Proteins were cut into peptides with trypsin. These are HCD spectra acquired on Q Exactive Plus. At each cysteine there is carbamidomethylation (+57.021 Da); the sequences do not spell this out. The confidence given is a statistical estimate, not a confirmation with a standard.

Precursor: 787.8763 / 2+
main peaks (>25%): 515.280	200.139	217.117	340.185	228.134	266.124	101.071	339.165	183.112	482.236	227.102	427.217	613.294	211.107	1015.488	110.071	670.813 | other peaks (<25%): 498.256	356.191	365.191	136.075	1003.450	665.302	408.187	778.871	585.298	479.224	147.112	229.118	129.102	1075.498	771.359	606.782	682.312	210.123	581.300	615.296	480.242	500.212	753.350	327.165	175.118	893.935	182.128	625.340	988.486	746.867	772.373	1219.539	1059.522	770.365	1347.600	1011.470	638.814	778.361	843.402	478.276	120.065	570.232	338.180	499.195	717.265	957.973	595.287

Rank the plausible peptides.
QVQCAM(ox)FIVHQPT (99%)

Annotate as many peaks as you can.
101.071  a1
110.071  imm. H
120.065  y1
200.139  a2
210.123  b2-H2O
211.107  b2-NH3
217.117  y2
228.134  b2
266.124  int HQ
327.165  y3-H2O
338.180  b3-H2O
339.165  b3-NH3
356.191  b3
365.191  int VHQ
478.276  int IVHQ
482.236  y4
499.195  b4-NH3
570.232  b5-NH3
581.300  y5
606.782  b10-H2O 2+
665.302  y11-H2O 2+
670.813  b11-H2O 2+
717.265  b6-NH3
778.871  p-H2O 2+
988.486  y8
1059.522  y9
1075.498  b9-H2O
1219.539  y10
1347.600  y11

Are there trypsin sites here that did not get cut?
The peptide contains none.

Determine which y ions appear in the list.
y1, y2, y4, y5, y8, y9, y10 and y11.